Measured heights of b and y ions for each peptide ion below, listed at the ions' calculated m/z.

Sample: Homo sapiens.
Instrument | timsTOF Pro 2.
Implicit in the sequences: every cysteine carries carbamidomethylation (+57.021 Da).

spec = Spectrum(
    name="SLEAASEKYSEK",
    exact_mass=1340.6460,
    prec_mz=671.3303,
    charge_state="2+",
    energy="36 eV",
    mass_to_charge=[201.1234, 276.1554, 330.1660, 401.2031, 472.2402, 526.2507, 559.2722, 654.3457, 783.3883, 870.4203, 941.4575, 979.4731, 1012.4946, 1141.5371],
    ab=[5571, 7343, 5698, 9999, 5444, 6074, 8481, 1393, 3164, 4431, 5444, 3418, 6074, 7592],
    annotation=["b2", "y2", "b3", "b4", "b5", "y4", "b6", "y5", "y6", "y7", "y8", "b9", "y9", "y10"]
)

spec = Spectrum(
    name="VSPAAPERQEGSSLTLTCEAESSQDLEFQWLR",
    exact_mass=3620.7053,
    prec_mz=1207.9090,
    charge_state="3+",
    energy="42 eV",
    mass_to_charge=[426.2347, 474.2823, 602.3409, 749.4093, 755.8784, 878.4519, 991.5359, 1007.4810, 1042.9995, 1107.0126, 1107.5208, 1151.0369, 1207.0707, 1209.5858, 1234.6215, 1250.5867, 1258.5822, 1316.0956, 1321.6536, 1372.6376, 1408.6855, 1437.1589, 1574.7224, 1598.7462, 1608.7653, 1667.7621, 1669.7833],
    ab=[1196, 1522, 7826, 6196, 2934, 2827, 1087, 3586, 5976, 1196, 4021, 9999, 2717, 5761, 1087, 3803, 2610, 1305, 1087, 5654, 2391, 3913, 5219, 5107, 2717, 4782, 1196],
    annotation=["b5", "y3", "y4", "y5", "b15²⁺", "y6", "y7", "b19²⁺", "b20²⁺", "y18²⁺", "b21²⁺", "b22²⁺", "y20²⁺", "b12", "y9", "y21²⁺", "b24²⁺", "b25²⁺", "y10", "b26²⁺", "y11", "b27²⁺", "b29²⁺", "y27²⁺", "y13", "b30²⁺", "y29²⁺"]
)

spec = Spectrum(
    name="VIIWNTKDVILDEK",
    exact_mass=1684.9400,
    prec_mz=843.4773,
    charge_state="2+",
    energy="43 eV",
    mass_to_charge=[213.1598, 276.1554, 326.2438, 391.1823, 504.2664, 512.3231, 617.3505, 626.3661, 716.4189, 727.4138, 831.4458, 855.5087, 959.5408, 970.5356, 1060.5885, 1069.6040, 1174.6313, 1182.6881, 1295.7722, 1360.7107, 1410.7991, 1473.7948, 1586.8788],
    ab=[5532, 3884, 2912, 8349, 4370, 2427, 7182, 3786, 971, 2622, 4272, 4370, 2427, 2330, 2232, 4077, 6699, 2038, 1942, 9999, 3108, 1165, 2524],
    annotation=["b2", "y2", "b3", "y3", "y4", "b4", "y5", "b5", "y6", "b6", "y7", "b7", "y8", "b8", "y9", "b9", "y10", "b10", "b11", "y11", "b12", "y12", "y13"]
)

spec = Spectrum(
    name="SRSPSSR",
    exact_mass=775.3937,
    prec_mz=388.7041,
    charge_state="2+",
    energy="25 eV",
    mass_to_charge=[349.1830, 428.2252, 446.2358, 515.2573, 533.2678, 602.2892],
    ab=[9999, 3552, 3684, 3288, 5395, 1448],
    annotation=["y3", "b4", "y4", "b5", "y5", "b6"]
)

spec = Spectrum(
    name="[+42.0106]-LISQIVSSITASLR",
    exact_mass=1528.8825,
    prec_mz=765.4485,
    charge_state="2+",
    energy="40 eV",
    mass_to_charge=[288.2030, 375.2350, 446.2722, 547.3198, 660.4039, 747.4359, 834.4680, 933.5364, 1046.6205, 1174.6790, 1261.7111, 1374.7952],
    ab=[729, 3718, 1909, 6035, 1793, 3759, 5336, 9999, 2944, 1531, 1384, 437],
    annotation=["y2", "y3", "y4", "y5", "y6", "y7", "y8", "y9", "y10", "y11", "y12", "y13"]
)

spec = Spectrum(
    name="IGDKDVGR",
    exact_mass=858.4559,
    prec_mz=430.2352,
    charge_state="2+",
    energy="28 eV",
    mass_to_charge=[331.2088, 446.2358, 529.2617, 574.3307, 689.3577, 746.3792],
    ab=[9999, 2264, 9057, 5283, 1887, 6982],
    annotation=["y3", "y4", "b5", "y5", "y6", "y7"]
)

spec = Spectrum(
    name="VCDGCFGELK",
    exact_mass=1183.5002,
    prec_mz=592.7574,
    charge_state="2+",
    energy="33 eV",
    mass_to_charge=[260.1064, 389.2395, 446.2609, 592.1854, 593.3293, 753.3600, 810.3815, 925.4084, 1085.4391],
    ab=[4843, 3593, 9687, 3281, 1562, 3437, 3906, 9999, 1719],
    annotation=["b2", "y3", "y4", "b5", "y5", "y6", "y7", "y8", "y9"]
)

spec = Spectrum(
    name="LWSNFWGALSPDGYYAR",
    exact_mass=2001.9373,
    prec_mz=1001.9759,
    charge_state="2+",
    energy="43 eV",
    mass_to_charge=[648.3140, 841.3839, 928.4159, 1041.5000, 1112.5371, 1169.5586, 1355.6378],
    ab=[2632, 2895, 8686, 2895, 3420, 9999, 5790],
    annotation=["b5", "y7", "y8", "y9", "y10", "y11", "y12"]
)

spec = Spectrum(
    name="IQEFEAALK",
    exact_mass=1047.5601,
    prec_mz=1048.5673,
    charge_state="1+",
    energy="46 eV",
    mass_to_charge=[331.2340, 402.2711, 518.2609, 531.3137, 647.3035, 718.3406, 789.3777, 902.4618],
    ab=[4482, 7758, 2241, 2585, 4482, 9999, 5517, 7587],
    annotation=["y3", "y4", "b4", "y5", "b5", "b6", "b7", "b8"]
)

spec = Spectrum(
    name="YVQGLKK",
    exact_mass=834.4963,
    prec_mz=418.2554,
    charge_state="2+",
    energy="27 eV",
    mass_to_charge=[263.1390, 275.2078, 388.2918, 391.1976, 445.3133, 448.2191, 573.3719, 672.4403],
    ab=[330, 4148, 1153, 2142, 5795, 2005, 6977, 9999],
    annotation=["b2", "y2", "y3", "b3", "y4", "b4", "y5", "y6"]
)

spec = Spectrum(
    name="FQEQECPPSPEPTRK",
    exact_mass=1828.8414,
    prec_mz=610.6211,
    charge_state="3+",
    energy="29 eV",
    mass_to_charge=[276.1343, 364.2085, 405.1768, 456.2509, 501.3144, 504.7773, 533.2354, 584.7926, 630.3569, 649.3139, 662.2780, 713.3432, 727.4097, 777.8645, 814.4418, 822.3087, 911.4945, 1008.5472, 1168.5779],
    ab=[3093, 2990, 1031, 6801, 2578, 5361, 2370, 3506, 9999, 6493, 1340, 4948, 4846, 8661, 2165, 2165, 6493, 5156, 1237],
    annotation=["b2", "y6²⁺", "b3", "y8²⁺", "y4", "y9²⁺", "b4", "y10²⁺", "y5", "y11²⁺", "b5", "y12²⁺", "y6", "y13²⁺", "y7", "b6", "y8", "y9", "y10"]
)

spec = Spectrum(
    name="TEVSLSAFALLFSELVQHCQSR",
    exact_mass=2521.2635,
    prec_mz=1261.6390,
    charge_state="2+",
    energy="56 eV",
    mass_to_charge=[417.1980, 550.2402, 617.3141, 687.2991, 688.3512, 815.3577, 906.4567, 914.4261, 1019.5408, 1027.5101, 1132.6249, 1156.5527, 1243.5848, 1390.6532, 1503.7373, 1608.8519, 1616.8213],
    ab=[8446, 6205, 8105, 9311, 5517, 9999, 8105, 7587, 4138, 2069, 1723, 1723, 7240, 4826, 2241, 1723, 2932],
    annotation=["b4", "y4", "b6", "y5", "b7", "y6", "b9", "y7", "b10", "y8", "b11", "y9", "y10", "y11", "y12", "b15", "y13"]
)

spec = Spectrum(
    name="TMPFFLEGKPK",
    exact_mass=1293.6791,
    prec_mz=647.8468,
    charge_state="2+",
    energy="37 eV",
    mass_to_charge=[233.0954, 429.2820, 558.3246, 671.4086, 818.4771, 965.5455, 1062.5983],
    ab=[9999, 1887, 3774, 5473, 4528, 7548, 8681],
    annotation=["b2", "y4", "y5", "y6", "y7", "y8", "y9"]
)